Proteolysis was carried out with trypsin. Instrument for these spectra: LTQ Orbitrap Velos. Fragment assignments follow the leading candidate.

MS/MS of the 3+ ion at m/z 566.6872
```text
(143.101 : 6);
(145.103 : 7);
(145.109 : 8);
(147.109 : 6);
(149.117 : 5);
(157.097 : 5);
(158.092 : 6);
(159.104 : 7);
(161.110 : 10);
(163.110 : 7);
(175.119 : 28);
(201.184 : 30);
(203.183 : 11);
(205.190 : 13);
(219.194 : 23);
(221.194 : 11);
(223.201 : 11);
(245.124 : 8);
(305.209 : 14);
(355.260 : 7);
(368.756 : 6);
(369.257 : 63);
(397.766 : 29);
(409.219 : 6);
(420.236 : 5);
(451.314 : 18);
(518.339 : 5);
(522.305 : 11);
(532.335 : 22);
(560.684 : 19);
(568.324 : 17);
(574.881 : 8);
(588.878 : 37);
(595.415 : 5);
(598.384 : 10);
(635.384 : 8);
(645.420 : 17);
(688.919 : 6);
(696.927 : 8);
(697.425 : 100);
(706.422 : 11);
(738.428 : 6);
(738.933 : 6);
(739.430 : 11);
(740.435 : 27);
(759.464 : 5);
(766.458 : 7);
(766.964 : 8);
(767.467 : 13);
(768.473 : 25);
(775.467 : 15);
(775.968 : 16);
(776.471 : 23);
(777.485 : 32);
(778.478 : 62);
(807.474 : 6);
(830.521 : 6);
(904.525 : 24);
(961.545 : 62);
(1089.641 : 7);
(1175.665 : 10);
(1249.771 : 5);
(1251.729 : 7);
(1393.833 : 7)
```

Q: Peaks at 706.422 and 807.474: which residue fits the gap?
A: Here the gap is 101.052, a match for threonine (T) with its residue mass of 101.048.

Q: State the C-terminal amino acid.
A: Arginine (R).

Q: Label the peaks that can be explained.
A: y1-17 158.092, y1 175.119, y2-17 245.124, cleaved tag 305.209, b1^2 369.257, b2^2 397.766, y3 409.219, y4 522.305, b5^2 532.335, precursor-18^3 560.684, b6^2 588.878, y5 635.384, b7^2 645.420, y6 706.422, y7 807.474, y8 904.525, y9 961.545

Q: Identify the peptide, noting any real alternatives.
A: (itraq8)-K(itraq8)GPTALIFSR, almost certain, 99%

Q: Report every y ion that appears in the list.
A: y1, y3, y4, y5, y6, y7, y8 and y9.

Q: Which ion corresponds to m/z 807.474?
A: The ion y7 accounts for m/z 807.474: the last 7 residues (TALIFSR), charge 1+.

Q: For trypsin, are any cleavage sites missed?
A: Yes, 1: after K1.

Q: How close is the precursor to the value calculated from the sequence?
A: theoretical_mz=566.6889; error=-3.0 ppm.